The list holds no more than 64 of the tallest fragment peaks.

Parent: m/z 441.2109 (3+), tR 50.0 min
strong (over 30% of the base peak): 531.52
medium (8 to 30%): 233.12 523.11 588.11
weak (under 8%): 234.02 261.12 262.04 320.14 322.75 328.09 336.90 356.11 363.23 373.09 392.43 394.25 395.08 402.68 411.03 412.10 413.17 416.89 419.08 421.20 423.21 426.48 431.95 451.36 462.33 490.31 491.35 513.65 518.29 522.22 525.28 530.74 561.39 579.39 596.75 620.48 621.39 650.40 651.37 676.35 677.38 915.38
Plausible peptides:
1. FIC(cam)NHC(cam)PFVK: 0.99
Modified residues: carbamidomethylation on C3 and carbamidomethylation on C6; Formula: C60H88N16O14S2; Precursor mass error: +0.1 ppm; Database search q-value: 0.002; Species: Thermaerobacillus caldiproteolyticus; Measured neutral mass: 1320.611 Da; Specificity: one end was not made by the enzyme
What each peak is:
y4 490.31
y5 650.40
y6^2 394.25
y7^2 451.36
y8^2 531.52
b2 261.12
b6^2 416.89
y8-17^2 523.11
b4-17 518.29
a2 233.12
y9^2 or b9^2 588.11
y4 iso1 491.35
y5 iso1 651.37

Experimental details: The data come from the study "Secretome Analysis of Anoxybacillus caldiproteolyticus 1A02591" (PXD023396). Sample from Thermaerobacillus caldiproteolyticus. Sample conditions: strain: 1A02591; material: culture supernatant (secretome); medium: casein medium (0.3% casein, 0.2% yeast extract, artificial seawater, pH 7.5); time: 12 h growth at 55°C; extract: TCA/acetone precipitated proteins, trypsin digest; genome: JAEILW000000000. Enzyme: trypsin. Instrument: LTQ Orbitrap Elite (fragmentation by CID). Fragment m/z values are accurate only to about 0.5.